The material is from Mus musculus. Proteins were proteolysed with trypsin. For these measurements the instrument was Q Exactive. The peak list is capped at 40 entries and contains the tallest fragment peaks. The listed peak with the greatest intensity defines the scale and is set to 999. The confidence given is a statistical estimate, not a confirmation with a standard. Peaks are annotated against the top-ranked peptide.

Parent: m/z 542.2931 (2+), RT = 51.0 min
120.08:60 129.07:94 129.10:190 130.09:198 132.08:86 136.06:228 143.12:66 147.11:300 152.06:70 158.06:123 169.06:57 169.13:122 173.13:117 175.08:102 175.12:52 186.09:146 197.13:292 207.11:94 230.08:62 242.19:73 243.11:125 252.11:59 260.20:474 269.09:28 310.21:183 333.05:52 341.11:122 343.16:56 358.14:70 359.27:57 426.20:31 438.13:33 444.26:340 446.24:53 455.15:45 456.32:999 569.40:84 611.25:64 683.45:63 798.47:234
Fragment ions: y(1) (147.11); y(2) (260.20); y(3) (359.27); y(4) (456.32); y(5) (569.40); y(6) (683.45); y(7) (798.47); b(2) (158.06); y(1)-H2O (129.10); y(1)-NH3 (130.09); y(2)-H2O (242.19); b(3)-NH3 (269.09); b(6)-NH3 (611.25); int PV-CO (169.13); int GQ (186.09); int PV (197.13); int DN (230.08); int IPV (310.21); int DNI (343.16); int QDN (358.14)
Best hit: [Carbamyl]-GGQDNIPVLK, probability 80%